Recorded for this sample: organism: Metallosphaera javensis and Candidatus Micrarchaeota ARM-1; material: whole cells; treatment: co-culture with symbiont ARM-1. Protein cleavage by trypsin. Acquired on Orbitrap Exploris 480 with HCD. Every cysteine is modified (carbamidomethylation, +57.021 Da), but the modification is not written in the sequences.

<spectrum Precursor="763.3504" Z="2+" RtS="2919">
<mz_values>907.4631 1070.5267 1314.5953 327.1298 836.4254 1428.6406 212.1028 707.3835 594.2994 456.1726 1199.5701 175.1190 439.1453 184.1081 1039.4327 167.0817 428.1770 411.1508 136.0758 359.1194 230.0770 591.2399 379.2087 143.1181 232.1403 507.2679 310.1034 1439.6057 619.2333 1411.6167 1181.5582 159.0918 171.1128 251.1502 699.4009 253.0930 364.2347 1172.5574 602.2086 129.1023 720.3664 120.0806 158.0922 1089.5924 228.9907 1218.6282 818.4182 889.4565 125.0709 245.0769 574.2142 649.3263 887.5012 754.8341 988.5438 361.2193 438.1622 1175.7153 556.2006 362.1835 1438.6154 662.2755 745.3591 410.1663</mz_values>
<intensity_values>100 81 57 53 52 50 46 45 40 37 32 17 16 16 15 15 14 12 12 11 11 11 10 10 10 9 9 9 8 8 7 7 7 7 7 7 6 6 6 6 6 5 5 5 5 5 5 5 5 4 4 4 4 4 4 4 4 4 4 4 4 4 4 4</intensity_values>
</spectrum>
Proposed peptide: PNDEYAELSQFGR
Reliability: strong, 85%
Alternatives: PNDEYAEISQFGR, very weak, 10%
The sequence fits with Ile and with Leu.
Mods: none
Calculated mass: 1524.6845 Da
Error: +1.2 ppm
Matched intensity: 82%
Bonds covered: 12 of 12
Measured neutral mass: 1524.686 Da
Residues whose order the peaks leave open: none
Marked peaks, assuming the first: 120.0806 = Imm-F; 136.0758 = Imm-Y; 158.0922 = y1-NH3+; 175.1190 = y1+; 184.1081 = a2+; 212.1028 = b2+; 230.0770 = internal ND; 232.1403 = y2+; 245.0769 = internal DE; 310.1034 = b3-NH3+; 327.1298 = b3+; 359.1194 = internal NDE; 362.1835 = y3-NH3+; 379.2087 = y3+; 428.1770 = a4+; 438.1622 = b4-H2O+; 439.1453 = b4-NH3+; 456.1726 = b4+; 507.2679 = y4+; 591.2399 = a5+; 594.2994 = y5+; 602.2086 = b5-NH3+; 619.2333 = b5+; 707.3835 = y6+; 754.8341 = p-NH3++; 818.4182 = y7-H2O+; 836.4254 = y7+; 889.4565 = y8-H2O+; 907.4631 = y8+; 1070.5267 = y9+; 1181.5582 = y10-H2O+; 1199.5701 = y10+; 1314.5953 = y11+; 1411.6167 = y12-NH3+; 1428.6406 = y12+